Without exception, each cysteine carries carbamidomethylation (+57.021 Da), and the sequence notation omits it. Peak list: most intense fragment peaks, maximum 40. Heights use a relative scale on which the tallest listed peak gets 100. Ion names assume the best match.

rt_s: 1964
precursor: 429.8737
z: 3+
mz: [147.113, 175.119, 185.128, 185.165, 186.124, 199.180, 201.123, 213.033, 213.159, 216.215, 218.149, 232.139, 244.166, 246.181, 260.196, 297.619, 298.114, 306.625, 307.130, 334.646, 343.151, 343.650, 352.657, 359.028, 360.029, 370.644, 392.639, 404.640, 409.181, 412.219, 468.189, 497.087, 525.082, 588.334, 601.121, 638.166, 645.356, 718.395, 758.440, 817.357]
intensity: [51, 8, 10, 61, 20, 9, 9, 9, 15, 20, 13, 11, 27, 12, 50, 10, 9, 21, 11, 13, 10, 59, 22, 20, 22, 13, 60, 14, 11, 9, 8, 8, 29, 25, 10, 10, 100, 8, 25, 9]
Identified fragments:
y1 +R: 175.119
y2 +G: 232.139
y7: 817.357
y7(2+): 409.181
a2: 186.124
Interpretation: NVASVGFHEDGR (prob. 90%)
PTMs: none
Elemental formula: C54H82N18O19
Precursor error: -0.8 ppm
Species: Bos taurus
Stretches of unproven order: N1-V5, G6-D10

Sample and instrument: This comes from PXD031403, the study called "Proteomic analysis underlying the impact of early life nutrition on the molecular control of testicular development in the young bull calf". Sample: Bos taurus. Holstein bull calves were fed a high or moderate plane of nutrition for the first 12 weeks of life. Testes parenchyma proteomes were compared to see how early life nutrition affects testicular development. Recorded for this sample: material: testes parenchyma. Enzyme: trypsin. The peptide ions were fragmented by HCD; the mass spectrometer was Q Exactive.